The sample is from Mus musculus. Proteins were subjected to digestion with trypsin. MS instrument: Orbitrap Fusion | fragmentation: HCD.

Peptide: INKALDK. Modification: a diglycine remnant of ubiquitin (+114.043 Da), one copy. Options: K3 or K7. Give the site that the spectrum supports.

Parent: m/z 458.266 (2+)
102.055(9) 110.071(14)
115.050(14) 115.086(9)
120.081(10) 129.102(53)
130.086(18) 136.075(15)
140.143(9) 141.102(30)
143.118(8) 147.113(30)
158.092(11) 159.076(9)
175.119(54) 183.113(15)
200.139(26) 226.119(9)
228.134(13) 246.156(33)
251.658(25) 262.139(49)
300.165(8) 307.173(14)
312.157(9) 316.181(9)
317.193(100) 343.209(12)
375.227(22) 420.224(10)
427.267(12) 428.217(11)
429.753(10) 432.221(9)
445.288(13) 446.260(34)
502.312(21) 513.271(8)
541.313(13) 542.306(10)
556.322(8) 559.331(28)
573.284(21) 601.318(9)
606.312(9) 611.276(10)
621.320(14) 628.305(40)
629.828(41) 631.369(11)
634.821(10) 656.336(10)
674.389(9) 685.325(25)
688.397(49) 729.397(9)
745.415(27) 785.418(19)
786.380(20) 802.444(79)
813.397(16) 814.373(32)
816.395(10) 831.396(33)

site: K3 | peptide: INK[GG]ALDK. The ion evidence from y1 at 147.113, y2 at 262.139 and y4 at 446.260 matches a modified K3 and not a modification on K7.

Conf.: firm
Peak identities: y6 = 802.444, y1-H2O = 129.102, y2 = 262.139, y5 = 688.397, y4 = 446.260, y1 = 147.113, a2 = 200.139, y3 = 375.227, y6-NH3 = 785.418, y1-NH3 = 130.086, b2 = 228.134, b4 = 541.313, internal K[GG]AL = 427.267